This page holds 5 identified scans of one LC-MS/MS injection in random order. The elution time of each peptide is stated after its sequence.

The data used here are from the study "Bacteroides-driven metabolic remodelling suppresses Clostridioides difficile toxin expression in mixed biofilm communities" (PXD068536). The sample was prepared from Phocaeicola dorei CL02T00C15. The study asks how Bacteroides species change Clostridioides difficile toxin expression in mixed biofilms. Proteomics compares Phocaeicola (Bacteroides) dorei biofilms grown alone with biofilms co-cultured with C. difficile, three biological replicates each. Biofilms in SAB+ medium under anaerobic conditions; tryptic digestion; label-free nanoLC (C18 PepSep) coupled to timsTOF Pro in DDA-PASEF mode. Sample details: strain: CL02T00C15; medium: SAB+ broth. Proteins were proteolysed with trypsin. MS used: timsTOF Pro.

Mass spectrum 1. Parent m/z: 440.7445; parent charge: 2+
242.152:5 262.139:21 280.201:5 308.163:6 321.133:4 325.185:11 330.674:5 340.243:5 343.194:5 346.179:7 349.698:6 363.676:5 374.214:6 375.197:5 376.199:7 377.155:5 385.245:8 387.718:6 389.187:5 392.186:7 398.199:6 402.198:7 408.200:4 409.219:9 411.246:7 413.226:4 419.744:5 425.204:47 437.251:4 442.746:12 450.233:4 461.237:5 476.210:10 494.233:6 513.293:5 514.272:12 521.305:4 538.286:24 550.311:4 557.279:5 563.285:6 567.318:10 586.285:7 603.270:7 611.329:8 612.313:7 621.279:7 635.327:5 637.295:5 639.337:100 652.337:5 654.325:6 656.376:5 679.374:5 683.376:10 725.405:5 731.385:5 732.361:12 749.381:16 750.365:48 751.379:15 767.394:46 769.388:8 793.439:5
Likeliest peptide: LQTIYDK - fairly high, 95%
Assignments: [(639.337, "y5"), (750.365, "y6-NH3"), (425.204, "y3"), (767.394, "y6"), (538.286, "y4"), (262.139, "y2"), (749.381, "y6-H2O"), (325.185, "b3-H2O"), (343.194, "b3"), (242.152, "b2"), (375.197, "y6-H2O^2")]
Retention time: 26.3 min

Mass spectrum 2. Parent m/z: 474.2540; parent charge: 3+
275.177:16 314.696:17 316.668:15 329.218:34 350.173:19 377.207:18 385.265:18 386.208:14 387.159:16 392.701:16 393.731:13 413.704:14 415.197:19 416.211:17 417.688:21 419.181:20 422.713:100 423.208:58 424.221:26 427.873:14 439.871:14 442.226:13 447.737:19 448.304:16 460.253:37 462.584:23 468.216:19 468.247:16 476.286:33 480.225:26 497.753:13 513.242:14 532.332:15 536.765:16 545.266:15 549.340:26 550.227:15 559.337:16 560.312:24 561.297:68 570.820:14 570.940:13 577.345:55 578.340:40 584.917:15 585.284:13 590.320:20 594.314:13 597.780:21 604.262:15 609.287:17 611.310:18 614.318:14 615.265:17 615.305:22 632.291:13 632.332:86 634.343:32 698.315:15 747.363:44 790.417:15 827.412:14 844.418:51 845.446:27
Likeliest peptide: KVTFTPDATNAQK - high, 99%
Assignments: [(422.713, "y8^2"), (632.332, "y6"), (561.297, "y5"), (577.345, "b5"), (844.418, "y8"), (747.363, "y7"), (460.253, "y4"), (329.218, "b3"), (476.286, "b4"), (549.340, "a5"), (560.312, "b5-NH3"), (615.305, "y6-NH3"), (415.197, "int. TNAQ"), (350.173, "int. TFT"), (468.247, "precursor-H2O^3"), (275.177, "y2"), (316.668, "y6^2"), (614.318, "y6-H2O"), (386.208, "b7-H2O^2"), (413.704, "y8-H2O^2")]
Retention time: 25.5 min

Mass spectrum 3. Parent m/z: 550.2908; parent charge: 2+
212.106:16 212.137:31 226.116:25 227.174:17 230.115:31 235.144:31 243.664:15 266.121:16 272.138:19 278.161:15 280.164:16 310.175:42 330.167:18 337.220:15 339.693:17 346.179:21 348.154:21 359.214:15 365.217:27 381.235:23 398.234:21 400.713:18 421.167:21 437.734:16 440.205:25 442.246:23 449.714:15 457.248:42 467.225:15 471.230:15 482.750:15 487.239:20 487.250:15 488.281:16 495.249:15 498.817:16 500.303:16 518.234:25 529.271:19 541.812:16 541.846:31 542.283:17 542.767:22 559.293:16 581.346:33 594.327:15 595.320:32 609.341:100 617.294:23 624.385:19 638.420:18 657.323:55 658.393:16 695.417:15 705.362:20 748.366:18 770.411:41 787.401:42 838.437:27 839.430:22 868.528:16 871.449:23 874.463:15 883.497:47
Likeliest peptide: TDLIEAFYK - high, 98%
Assignments: [(657.323, "y5"), (883.497, "y7"), (310.175, "y2"), (457.248, "y3"), (770.411, "y6"), (442.246, "y7^2"), (330.167, "b3")]
Retention time: 47.5 min

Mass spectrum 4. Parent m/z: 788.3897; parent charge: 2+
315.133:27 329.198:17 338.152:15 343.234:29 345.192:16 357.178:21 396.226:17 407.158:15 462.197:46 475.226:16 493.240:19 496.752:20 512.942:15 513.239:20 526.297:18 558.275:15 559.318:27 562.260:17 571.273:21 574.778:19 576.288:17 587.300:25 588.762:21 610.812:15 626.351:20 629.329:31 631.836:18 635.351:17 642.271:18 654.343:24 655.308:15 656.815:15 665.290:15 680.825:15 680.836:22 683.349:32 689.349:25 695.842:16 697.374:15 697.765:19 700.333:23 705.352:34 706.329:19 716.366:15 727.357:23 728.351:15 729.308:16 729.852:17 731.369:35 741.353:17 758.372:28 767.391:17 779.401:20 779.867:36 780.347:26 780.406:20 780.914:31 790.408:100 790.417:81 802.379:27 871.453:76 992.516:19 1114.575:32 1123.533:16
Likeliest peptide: NAEFSGVLEGDNPVK - high, 99%
Assignments: [(871.453, "y8"), (462.197, "b4"), (779.867, "precursor-NH3^2"), (731.369, "y14^2"), (1114.575, "y11"), (629.329, "y6"), (343.234, "y3"), (758.372, "y7"), (315.133, "b3"), (741.353, "y7-NH3"), (695.842, "y13^2")]
Retention time: 40.2 min

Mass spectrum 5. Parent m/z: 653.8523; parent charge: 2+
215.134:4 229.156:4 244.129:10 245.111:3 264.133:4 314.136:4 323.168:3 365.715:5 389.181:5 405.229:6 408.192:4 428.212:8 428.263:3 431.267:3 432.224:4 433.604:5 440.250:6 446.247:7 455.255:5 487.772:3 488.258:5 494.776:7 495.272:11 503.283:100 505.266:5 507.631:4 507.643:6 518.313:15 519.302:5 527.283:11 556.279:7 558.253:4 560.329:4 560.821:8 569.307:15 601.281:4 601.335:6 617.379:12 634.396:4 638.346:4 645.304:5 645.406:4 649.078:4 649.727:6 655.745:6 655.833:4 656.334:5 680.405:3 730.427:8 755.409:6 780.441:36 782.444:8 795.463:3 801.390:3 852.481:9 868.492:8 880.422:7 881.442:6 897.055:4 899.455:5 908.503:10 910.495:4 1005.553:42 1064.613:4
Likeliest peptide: MGIPQYVLMVR - high, 99%
Assignments: [(503.283, "y8^2"), (1005.553, "y8"), (780.441, "y6"), (518.313, "y4"), (617.379, "y5"), (908.503, "y7"), (446.247, "y7-NH3^2"), (494.776, "y8-NH3^2"), (601.335, "int. PQYVL"), (405.229, "y3"), (389.181, "int. PQY")]
Retention time: 50.5 min